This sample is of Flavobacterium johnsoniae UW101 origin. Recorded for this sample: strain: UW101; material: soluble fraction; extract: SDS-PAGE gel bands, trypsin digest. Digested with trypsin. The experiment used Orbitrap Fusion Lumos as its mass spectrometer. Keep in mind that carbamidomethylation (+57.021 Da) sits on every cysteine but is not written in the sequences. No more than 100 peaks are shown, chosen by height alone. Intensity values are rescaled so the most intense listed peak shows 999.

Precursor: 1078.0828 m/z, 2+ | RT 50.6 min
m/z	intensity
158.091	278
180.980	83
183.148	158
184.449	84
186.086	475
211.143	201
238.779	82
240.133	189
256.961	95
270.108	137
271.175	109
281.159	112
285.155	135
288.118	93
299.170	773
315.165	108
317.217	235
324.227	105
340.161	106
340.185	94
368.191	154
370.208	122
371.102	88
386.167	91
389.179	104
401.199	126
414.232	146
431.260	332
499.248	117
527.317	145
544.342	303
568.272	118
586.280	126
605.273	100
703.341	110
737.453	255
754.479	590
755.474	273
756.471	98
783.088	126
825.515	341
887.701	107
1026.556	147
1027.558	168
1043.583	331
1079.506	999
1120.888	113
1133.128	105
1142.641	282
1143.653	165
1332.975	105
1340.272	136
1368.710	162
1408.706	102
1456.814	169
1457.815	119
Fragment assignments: 317.217 = y3, 431.260 = y4, 544.342 = y5, 754.479 = y7, 825.515 = y8, 1043.583 = y9, 1142.641 = y10, 1456.814 = y13, 186.086 = b2, 299.170 = b3, 370.208 = b4, 499.248 = b5, 586.280 = b6, 414.232 = y4-NH3, 527.317 = y5-NH3, 737.453 = y7-NH3, 1026.556 = y9-NH3, 281.159 = b3-H2O, 568.272 = b6-H2O, 158.091 = a2, 271.175 = a3, 183.148 = internal PI-CO, 211.143 = internal PI, 270.108 = internal AES-H2O, 285.155 = internal ING, 288.118 = internal AES, 315.165 = internal LSN, 324.227 = internal PII, 389.179 = internal VW[Dioxidation]A, 401.199 = internal IAES, 1027.558 = y9-NH3 13C, 1143.653 = y10 13C, 1457.815 = y13 13C
Best hit: NAIAESLSNLVW[Dioxidation]APIINGLK, probability 0.90
Molecular formula: C97H159N25O30; Theoretical neutral mass: 2154.1685 Da; Intensity explained: 66%; Protein's organism: Flavobacterium johnsoniae; Order not fixed by the main ion series: N1-A2, S8-L10, P14-I15, G18-K20